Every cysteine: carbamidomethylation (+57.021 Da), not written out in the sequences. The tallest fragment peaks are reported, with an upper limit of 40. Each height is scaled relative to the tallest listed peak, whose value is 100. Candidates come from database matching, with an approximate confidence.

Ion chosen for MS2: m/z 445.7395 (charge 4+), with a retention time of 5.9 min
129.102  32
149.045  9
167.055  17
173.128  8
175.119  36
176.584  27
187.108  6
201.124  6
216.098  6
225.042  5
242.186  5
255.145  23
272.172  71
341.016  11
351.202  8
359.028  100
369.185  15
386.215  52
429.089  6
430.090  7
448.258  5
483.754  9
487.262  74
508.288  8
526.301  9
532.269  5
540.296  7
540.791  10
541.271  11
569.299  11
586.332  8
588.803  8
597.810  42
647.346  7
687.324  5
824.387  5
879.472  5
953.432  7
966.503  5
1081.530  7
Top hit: IKEHK[+114.0429]ESLDVTNPR [95%]
Mods: a diglycine remnant of ubiquitin on K5
Calculated mass: 1778.9275 Da
Precursor error: +0.8 ppm
Bond coverage: 10 of 13
From protein: Cytochrome P450 2C29 (Cyp2c29, Q64458)
Residues: 248-261
Ion assignments: y1 (175.119) | y2 (272.172) | y3 (386.215) | y4 (487.262) | y5 (586.332) | b2 (242.186) | b4 (508.288) | b6 (879.472) | b7 (966.503) | b7++ (483.754) | b8++ (540.296) | b9++ (597.810) | b10++ (647.346) | y2-NH3 (255.145) | y3-NH3 (369.185) | y5-NH3 (569.299) | b9-H2O++ (588.803) | internal-SL-CO (173.128) | internal-SL (201.124) | internal-TN (216.098)

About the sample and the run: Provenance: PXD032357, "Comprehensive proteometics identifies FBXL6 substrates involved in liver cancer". The material is from Mus musculus. Sample details: material: liver tissue; health: normal tissue. Proteolysis was carried out with trypsin. Precursors were fragmented using HCD; instrument: Orbitrap Fusion.